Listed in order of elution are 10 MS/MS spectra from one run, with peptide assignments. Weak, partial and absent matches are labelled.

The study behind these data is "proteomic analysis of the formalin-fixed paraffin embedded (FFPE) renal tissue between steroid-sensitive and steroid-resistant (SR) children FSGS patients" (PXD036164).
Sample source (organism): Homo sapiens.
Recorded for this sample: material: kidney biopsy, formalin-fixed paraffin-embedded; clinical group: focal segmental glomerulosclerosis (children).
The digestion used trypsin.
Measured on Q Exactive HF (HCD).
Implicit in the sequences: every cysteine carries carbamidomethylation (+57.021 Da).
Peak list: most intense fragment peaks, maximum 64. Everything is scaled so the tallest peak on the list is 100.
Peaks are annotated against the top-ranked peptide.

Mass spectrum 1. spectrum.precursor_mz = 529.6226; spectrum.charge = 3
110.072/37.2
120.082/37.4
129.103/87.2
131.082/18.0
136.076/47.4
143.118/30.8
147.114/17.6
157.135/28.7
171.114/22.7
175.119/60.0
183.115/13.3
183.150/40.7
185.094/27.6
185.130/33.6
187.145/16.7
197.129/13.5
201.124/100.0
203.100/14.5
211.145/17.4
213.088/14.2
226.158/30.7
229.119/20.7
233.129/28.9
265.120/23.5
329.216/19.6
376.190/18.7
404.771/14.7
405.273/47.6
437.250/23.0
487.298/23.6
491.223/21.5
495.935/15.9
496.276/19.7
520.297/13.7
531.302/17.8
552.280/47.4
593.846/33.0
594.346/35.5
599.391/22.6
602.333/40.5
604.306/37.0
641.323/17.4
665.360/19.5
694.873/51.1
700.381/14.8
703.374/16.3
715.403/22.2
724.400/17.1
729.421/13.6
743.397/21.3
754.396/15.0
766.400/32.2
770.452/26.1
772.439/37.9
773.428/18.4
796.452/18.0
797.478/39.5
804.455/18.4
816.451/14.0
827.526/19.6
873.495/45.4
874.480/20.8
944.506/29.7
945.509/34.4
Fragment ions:
ion	m/z
a2	171.114
y1	175.119
y3	376.190
y4	491.223
y13^3+	495.935
y10^2+	593.846
y10^2+ 13C	594.346
y5	604.306
y12^2+	694.873
y6	703.374
y13^2+	743.397
y7	816.451
y8	945.509
Putative peptide: TPSDVK[+14.0157]ELVLDNSR
Posterior probability: 80%
Other candidates: anything else [20%]
Precursor neutral mass: 1585.846 Da

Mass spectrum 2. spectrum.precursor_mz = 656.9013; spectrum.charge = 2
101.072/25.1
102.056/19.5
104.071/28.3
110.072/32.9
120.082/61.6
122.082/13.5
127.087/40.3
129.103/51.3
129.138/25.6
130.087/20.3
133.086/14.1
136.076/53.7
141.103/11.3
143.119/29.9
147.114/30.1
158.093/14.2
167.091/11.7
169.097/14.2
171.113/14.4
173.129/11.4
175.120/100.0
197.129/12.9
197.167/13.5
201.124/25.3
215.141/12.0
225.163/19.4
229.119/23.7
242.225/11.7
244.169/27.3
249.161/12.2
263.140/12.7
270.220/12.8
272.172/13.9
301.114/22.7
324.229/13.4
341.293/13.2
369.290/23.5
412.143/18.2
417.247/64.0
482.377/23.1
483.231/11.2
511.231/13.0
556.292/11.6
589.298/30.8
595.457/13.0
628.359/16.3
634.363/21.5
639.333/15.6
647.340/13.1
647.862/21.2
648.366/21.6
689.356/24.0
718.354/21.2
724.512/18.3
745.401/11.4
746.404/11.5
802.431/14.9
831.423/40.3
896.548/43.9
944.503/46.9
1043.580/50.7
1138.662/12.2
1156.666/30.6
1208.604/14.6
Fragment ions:
ion	m/z
imm(E)	102.056
a1	129.138
y1-NH3	158.093
y1	175.120
a2	242.225
b2	270.220
a3	341.293
b3	369.290
y3	417.247
b4	482.377
y5	589.298
b5	595.457
y7	831.423
b8	896.548
y8	944.503
y9	1043.580
y10	1156.666
Putative peptide: K[+28.0313]LVIIEGDLER
Posterior probability: 45%
Other candidates: [+28.0313]-KLVIIEGDLER [35%]; anything else [20%]
Precursor neutral mass: 1311.788 Da

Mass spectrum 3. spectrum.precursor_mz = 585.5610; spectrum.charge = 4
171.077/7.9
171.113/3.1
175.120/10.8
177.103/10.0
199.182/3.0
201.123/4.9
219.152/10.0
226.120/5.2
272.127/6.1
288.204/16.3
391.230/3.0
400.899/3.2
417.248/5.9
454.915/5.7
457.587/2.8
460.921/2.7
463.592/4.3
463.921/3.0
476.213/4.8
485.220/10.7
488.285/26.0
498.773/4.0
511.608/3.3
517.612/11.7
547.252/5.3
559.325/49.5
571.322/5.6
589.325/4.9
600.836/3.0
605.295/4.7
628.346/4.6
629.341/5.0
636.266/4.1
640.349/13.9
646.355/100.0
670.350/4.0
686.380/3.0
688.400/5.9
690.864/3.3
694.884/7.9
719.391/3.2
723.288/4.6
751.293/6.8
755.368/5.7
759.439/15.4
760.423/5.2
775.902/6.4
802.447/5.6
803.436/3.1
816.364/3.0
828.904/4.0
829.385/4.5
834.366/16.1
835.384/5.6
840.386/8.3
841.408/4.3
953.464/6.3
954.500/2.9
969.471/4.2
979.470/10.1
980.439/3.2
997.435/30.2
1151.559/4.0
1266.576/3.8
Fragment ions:
ion	m/z
y1	175.120
b3	391.230
y4	476.213
b4	488.285
y5	547.252
b5-H2O	571.322
b5	589.325
b6	688.400
b7	802.447
y8	840.386
y9	953.464
Putative peptide: K[+14.0157]TFPTVNPTTGEVIGHVAEGDR
Posterior probability: 40%
Other candidates: anything else [60%]
Precursor neutral mass: 2338.215 Da

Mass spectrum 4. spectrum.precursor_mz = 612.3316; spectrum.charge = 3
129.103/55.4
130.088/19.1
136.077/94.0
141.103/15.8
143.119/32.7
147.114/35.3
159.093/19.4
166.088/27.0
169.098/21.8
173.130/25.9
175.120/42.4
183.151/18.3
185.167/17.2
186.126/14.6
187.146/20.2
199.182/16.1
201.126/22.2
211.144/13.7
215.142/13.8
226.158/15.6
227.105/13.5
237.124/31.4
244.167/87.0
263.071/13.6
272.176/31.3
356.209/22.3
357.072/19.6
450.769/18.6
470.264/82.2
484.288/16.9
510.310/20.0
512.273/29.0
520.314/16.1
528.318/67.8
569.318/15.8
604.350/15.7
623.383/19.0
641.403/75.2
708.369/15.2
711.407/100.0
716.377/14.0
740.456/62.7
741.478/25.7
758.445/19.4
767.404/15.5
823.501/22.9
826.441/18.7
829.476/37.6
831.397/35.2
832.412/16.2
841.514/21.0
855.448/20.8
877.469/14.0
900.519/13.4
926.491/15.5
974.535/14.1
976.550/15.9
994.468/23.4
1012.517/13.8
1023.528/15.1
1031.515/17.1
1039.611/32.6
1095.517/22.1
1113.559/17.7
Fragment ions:
ion	m/z
y1-H2O	129.103
y1-NH3	130.088
imm(Y)	136.077
y1	147.114
y2-H2O	226.158
y2	244.167
y4	470.264
b5-H2O	510.310
b5	528.318
b6	641.403
y7	831.397
b8	841.514
y8	994.468
y9-CH4SO	1031.515
y9	1095.517
Putative peptide: K[+14.0157]GINTLVTYDM[+15.9949]VPEPK
Posterior probability: 85%
Other candidates: anything else [15%]
Elemental formula: C82H135N19O26S; Mass error: +10.0 ppm; Bonds covered: 8 of 15; Precursor neutral mass: 1833.973 Da

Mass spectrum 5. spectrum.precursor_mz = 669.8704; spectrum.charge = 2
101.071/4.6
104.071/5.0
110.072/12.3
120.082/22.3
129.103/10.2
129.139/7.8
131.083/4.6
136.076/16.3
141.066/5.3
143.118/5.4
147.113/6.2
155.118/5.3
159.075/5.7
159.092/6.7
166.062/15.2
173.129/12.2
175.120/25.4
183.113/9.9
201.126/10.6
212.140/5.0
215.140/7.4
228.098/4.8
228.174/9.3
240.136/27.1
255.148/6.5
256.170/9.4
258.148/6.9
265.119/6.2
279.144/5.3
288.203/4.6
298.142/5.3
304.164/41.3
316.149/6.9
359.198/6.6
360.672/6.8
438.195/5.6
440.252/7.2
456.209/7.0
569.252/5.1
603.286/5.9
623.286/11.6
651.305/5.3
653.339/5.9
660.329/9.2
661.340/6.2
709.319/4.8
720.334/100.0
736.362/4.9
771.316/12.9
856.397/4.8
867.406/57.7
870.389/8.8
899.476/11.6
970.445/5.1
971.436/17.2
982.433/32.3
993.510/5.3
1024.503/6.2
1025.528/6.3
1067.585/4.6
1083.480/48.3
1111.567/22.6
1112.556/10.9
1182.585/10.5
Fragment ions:
ion	m/z
imm(F)	120.082
a1	129.139
imm(Y)	136.076
y1	175.120
b2	228.174
y2-NH3	255.148
b4	440.252
y5	653.339
precursor-NH3^2+	661.340
y7	899.476
y9	1111.567
y10	1182.585
Putative peptide: K[+28.0313]APDFVFYAPR
Posterior probability: 60%
Other candidates: [+28.0313]-KAPDFVFYAPR [25%]; anything else [15%]
Precursor neutral mass: 1337.726 Da

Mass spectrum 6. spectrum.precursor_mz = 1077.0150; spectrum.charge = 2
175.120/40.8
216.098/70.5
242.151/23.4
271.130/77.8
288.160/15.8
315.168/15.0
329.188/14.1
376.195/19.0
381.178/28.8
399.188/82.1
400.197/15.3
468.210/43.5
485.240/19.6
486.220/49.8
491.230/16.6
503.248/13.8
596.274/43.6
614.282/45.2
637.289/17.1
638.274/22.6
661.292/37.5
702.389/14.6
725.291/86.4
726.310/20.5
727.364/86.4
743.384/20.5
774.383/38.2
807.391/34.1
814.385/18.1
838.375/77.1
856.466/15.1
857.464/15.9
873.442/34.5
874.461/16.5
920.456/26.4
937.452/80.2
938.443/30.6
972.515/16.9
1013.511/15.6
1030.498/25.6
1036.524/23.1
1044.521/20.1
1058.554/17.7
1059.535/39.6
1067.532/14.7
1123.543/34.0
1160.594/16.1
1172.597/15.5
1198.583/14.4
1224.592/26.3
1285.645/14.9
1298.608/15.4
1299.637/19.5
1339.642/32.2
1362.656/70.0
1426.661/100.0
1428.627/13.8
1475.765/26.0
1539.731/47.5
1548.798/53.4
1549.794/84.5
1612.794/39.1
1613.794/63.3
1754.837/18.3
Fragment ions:
ion	m/z
y1	175.120
internal-QS	216.098
internal-LQ	242.151
b2	271.130
y3	376.195
b3-H2O	381.178
b3	399.188
b4-H2O	468.210
b4	486.220
y4	491.230
b5-H2O	596.274
b5	614.282
y6-CH4SO	661.292
y6	725.291
b6	727.364
b7	814.385
y7	838.375
y8-CH4SO	873.442
y8	937.452
y9-CH4SO	972.515
y9	1036.524
y10	1123.543
y11-CH4SO	1160.594
y11	1224.592
b12-NH3	1298.608
y12	1339.642
y13-CH4SO	1362.656
y13	1426.661
y14	1539.731
y16	1754.837
Putative peptide: [+27.9949]-ELQSQISDTSVVLSM[+15.9949]DNSR
Posterior probability: 90%
Elemental formula: C86H145N25O37S; Mass error: +9.3 ppm; Bonds covered: 15 of 18; Precursor neutral mass: 2152.015 Da

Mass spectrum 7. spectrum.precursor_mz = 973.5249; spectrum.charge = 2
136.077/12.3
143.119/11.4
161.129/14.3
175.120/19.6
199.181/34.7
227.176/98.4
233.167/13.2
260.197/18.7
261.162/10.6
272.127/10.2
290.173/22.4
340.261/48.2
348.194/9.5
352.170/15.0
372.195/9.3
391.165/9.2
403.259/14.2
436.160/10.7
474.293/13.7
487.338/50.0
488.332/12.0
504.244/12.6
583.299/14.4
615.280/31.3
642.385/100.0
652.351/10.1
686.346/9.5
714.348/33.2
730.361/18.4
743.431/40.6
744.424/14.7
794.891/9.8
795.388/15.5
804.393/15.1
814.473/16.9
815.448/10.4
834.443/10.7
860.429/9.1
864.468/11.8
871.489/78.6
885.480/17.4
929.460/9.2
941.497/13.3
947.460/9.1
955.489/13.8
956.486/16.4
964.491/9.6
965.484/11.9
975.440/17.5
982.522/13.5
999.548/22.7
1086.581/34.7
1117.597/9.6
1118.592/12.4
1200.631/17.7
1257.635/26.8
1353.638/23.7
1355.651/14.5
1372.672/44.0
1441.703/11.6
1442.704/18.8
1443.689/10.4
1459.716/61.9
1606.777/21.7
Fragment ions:
ion	m/z
y1-H2O	143.119
y1	161.129
a2	199.181
b2	227.176
internal-LF-CO	233.167
internal-LF	261.162
y2	290.173
b3	340.261
internal-LFS	348.194
y3	403.259
y4	474.293
y6	642.385
y15^2+	730.361
y7	743.431
y16-H2O^2+	794.891
y16-NH3^2+	795.388
y8	814.473
y17^2+	860.429
y9	871.489
b9-H2O	929.460
y10-NH3	982.522
y10	999.548
y11	1086.581
y12	1200.631
y13	1257.635
y14-NH3	1355.651
y14	1372.672
y15-H2O	1441.703
y15-NH3	1442.704
y15	1459.716
y16	1606.777
Putative peptide: LLLFSDGNSQGATPAAIEK[+14.0157]
Posterior probability: 85%
Other candidates: anything else [15%]
Elemental formula: C86H140N22O29; Mass error: +10.1 ppm; Bonds covered: 16 of 18; Precursor neutral mass: 1945.035 Da

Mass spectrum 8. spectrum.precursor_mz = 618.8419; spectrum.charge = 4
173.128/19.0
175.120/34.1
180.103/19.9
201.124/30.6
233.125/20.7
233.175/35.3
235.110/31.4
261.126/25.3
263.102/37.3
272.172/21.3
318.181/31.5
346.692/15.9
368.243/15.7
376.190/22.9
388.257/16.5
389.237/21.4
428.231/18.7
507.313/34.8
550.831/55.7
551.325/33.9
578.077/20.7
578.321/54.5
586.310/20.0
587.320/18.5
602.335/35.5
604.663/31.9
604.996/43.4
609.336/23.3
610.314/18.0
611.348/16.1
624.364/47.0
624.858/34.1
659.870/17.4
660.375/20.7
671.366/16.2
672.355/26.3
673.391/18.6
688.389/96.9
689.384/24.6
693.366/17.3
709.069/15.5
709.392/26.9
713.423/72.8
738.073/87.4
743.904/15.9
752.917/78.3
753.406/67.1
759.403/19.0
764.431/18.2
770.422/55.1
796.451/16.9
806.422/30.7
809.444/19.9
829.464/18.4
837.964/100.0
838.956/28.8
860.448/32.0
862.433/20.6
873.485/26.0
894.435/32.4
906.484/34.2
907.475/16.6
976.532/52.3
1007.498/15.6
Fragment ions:
ion	m/z
internal-SL-CO	173.128
y1	175.120
internal-SL	201.124
a2	233.125
internal-FS	235.110
b2	261.126
y2	272.172
y10^2+	507.313
y11^2+	550.831
y18^3+	604.663
y18^3+ 13C	604.996
y12^2+	624.364
y13^2+	659.870
y13^2+ 13C	660.375
y20^3+	671.366
y14^2+	688.389
y21^3+	709.069
y22^3+	738.073
y15-H2O^2+	743.904
y15^2+	752.917
y23^3+	770.422
y16^2+	809.444
y17-NH3^2+	829.464
y17^2+	837.964
y18^2+	906.484
Putative peptide: YPSLSLHGIEGAFSGSGAK[+28.0313]TVIPR
Posterior probability: 80%
Other candidates: anything else [20%]
Precursor neutral mass: 2471.338 Da

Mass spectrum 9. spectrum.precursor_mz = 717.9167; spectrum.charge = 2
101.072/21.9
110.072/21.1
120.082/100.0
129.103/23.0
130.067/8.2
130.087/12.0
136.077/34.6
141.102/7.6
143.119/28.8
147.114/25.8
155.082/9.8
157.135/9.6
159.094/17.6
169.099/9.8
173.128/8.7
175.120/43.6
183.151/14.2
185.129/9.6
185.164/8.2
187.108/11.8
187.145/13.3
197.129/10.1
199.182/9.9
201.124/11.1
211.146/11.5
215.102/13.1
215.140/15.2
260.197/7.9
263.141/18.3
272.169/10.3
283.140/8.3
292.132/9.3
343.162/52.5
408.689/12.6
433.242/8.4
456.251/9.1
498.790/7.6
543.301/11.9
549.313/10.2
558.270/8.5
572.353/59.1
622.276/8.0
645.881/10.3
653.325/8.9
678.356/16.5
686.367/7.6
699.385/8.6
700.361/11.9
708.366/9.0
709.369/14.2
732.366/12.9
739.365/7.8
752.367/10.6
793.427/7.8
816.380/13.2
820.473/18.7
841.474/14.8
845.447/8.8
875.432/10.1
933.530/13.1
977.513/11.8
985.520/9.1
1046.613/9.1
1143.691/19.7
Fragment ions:
ion	m/z
imm(Q)	101.072
imm(F)	120.082
y1	175.120
b3	292.132
y4	549.313
y9^2+	572.353
y10^2+	645.881
y5	678.356
y6	820.473
y9	1143.691
Putative peptide: SGFPLLK[+14.0157]EFVQR
Posterior probability: 90%
Elemental formula: C68H107N17O17; Mass error: +11.0 ppm; Bonds covered: 6 of 11; Precursor neutral mass: 1433.819 Da

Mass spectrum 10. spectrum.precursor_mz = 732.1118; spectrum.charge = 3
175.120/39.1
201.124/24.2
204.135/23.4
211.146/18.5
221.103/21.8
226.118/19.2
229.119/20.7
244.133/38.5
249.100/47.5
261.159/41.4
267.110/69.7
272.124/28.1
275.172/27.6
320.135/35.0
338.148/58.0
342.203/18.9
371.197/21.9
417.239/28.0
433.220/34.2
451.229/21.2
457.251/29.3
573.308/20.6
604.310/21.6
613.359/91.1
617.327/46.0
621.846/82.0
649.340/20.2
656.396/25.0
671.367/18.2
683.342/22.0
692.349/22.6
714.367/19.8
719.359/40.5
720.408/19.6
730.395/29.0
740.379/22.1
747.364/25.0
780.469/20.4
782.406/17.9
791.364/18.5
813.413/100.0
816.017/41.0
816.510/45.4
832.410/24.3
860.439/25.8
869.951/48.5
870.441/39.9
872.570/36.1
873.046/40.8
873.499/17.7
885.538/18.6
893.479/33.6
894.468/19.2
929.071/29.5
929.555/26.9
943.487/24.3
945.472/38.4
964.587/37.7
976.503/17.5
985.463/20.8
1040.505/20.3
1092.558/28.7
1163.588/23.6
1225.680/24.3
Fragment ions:
ion	m/z
b4^2+	226.118
y2-NH3	244.133
b2-H2O	249.100
y2	261.159
b2	267.110
b3-H2O	320.135
b3	338.148
y4	417.239
b4-H2O	433.220
b4	451.229
y14^2+	780.469
y17^2+	929.071
y18^2+	964.587
Putative peptide: EHALLAYTLGVK[+28.0313]QLIVGVNK
Posterior probability: 35%
Other candidates: anything else [65%]
Precursor neutral mass: 2193.314 Da